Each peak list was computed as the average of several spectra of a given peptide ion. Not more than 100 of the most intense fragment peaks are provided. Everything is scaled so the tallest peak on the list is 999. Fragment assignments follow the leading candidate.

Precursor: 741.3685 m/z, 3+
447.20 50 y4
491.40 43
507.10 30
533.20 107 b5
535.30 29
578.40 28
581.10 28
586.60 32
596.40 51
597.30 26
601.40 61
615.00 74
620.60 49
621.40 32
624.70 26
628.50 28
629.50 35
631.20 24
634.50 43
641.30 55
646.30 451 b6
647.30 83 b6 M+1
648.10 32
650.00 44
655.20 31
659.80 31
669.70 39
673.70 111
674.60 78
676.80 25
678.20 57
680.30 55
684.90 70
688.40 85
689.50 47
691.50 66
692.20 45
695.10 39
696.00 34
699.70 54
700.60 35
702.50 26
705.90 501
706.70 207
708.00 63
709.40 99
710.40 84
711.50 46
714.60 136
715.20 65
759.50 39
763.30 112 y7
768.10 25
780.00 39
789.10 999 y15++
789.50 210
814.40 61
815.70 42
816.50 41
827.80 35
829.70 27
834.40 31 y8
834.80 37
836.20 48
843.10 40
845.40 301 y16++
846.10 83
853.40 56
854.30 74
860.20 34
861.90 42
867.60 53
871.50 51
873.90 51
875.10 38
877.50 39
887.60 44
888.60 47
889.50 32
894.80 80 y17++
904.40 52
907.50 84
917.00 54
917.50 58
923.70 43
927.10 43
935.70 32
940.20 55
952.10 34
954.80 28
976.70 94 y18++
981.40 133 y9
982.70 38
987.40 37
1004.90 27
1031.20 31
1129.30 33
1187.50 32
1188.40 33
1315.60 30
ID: AAQYVLPPNSTVFAGC(+57.02)VGQDK - 99%
Monoisotopic mass: 2221.0838 Da | Cleavages seen: 8 of 20 | Taxon: Schizosaccharomyces pombe | Order not fixed by the main ion series: A1-Q3, P7-V12, G15-V17, G18-K21

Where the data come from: Organism: Schizosaccharomyces pombe. Fragmentation was carried out by CID. The fragment scans are low resolution (about ±0.5 m/z).